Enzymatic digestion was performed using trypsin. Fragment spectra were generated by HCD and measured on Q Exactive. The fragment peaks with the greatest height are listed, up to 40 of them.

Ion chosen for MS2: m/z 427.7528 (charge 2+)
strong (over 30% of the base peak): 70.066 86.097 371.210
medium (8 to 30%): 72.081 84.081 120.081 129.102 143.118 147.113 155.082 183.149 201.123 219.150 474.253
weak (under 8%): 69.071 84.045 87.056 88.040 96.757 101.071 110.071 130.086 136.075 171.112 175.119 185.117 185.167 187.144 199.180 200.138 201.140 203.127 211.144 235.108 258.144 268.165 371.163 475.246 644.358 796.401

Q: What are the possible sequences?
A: IPGIPTEK 0.98

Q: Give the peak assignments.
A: 70.066 Imm-P; 84.045 Imm-E-H2O; 84.081 Imm-K-NH3; 86.097 Imm-L/I; 129.102 y1-H2O; 130.086 y1-NH3; 143.118 internal GI-CO; 147.113 y1; 155.082 internal PG; 171.112 internal GI; 183.149 a2; 211.144 b2; 258.144 y2-H2O; 268.165 b3; 371.210 y7(2+); 474.253 y4; 644.358 y6

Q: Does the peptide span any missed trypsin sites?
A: The peptide contains none.

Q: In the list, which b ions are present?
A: b2 and b3.